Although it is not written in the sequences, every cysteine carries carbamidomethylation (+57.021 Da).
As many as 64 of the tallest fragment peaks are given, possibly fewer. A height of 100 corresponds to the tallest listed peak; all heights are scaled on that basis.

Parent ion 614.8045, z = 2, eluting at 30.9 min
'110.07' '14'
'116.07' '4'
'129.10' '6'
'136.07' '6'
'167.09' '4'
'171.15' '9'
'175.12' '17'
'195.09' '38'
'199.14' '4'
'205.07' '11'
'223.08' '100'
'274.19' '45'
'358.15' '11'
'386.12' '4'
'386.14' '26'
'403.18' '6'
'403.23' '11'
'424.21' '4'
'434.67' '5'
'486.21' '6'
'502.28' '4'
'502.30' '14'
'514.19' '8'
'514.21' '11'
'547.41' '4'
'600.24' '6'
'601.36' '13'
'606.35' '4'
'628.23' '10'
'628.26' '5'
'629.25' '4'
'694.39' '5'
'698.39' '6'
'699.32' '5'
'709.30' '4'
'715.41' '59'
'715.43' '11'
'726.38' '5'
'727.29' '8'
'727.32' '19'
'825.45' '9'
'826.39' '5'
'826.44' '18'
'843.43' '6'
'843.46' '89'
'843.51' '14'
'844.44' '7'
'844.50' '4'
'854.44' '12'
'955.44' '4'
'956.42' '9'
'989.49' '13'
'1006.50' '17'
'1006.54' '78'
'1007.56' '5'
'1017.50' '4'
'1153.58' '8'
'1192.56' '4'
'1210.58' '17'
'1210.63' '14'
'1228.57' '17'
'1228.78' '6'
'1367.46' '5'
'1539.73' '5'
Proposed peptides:
1) [Formyl]-GHYQNVVEVR - 90%
PTMs: formylation on the N-terminus; Formula: C53H81N17O17; Monoisotopic mass: 1227.5996 Da; Mass error: -4.2 ppm; Matched intensity: 70%; Cleavages seen: 8 of 9; Order not fixed by the main ion series: G1-H2
Peak annotations:
175.12 → y1+
274.19 → y2+
403.23 → y3+
502.30 → y4+
601.36 → y5+
715.41 → y6+
843.46 → y7+
1006.54 → y8+
223.08 → b2+
386.14 → b3+
514.21 → b4+
727.32 → b6+
826.39 → b7+
955.44 → b8+
698.39 → y6-NH3+
825.45 → y7-H2O+
826.44 → y7-NH3+
989.49 → y8-NH3+
205.07 → b2-H2O+
709.30 → b6-H2O+
195.09 → a2+
358.15 → a3+
486.21 → a4+
699.32 → a6+
110.07 → imm(H)
136.07 → imm(Y)

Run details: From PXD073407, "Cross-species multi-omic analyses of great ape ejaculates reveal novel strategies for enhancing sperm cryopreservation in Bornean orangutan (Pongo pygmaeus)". Species in the dataset: Pan troglodytes and Pongo pygmaeus. Conditions of this sample: material: seminal plasma. Protease used: trypsin. MS used: Orbitrap Fusion.